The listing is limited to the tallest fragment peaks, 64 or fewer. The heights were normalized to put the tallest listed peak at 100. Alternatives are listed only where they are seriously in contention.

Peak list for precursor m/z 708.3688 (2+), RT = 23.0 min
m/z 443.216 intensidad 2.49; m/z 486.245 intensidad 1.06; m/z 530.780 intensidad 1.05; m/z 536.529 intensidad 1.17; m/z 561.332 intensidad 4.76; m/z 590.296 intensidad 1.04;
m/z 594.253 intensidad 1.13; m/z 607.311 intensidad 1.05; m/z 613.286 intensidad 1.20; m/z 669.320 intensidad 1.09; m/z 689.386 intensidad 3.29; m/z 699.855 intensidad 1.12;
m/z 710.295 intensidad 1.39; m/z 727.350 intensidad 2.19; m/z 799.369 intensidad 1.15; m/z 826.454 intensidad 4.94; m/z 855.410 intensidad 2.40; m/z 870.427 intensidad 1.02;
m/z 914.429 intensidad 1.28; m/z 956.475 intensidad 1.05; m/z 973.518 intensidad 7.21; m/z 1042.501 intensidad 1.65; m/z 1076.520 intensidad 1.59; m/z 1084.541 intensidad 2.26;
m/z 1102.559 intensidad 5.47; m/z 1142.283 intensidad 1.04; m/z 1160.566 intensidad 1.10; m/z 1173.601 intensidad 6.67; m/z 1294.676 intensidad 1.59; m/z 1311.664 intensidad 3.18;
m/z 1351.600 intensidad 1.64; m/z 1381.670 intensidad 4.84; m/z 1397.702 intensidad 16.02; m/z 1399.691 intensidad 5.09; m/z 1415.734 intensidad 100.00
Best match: NKAEFHQSVISR
Certainty: confident
Modified residues: none
Molecular formula: C61H98N20O19
Mass error: -6.1 ppm
Explained intensity: 72%
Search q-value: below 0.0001
Taxon: Homo sapiens
Precursor neutral mass: 1414.723 Da
Annotated peaks: y5 = 561.332; y6 = 689.386; y7 = 826.454; y8 = 973.518; y9 = 1102.559; y10 = 1173.601; b5 = 590.296; b6 = 727.350; b7 = 855.410; y9-H2O = 1084.541; prec-NH3(2+) = 699.855; prec = 1415.734

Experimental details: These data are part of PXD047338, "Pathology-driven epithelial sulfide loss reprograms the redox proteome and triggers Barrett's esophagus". The sample under study is from Homo sapiens. For digestion, trypsin was used. The instrument in this experiment was timsTOF Pro 2.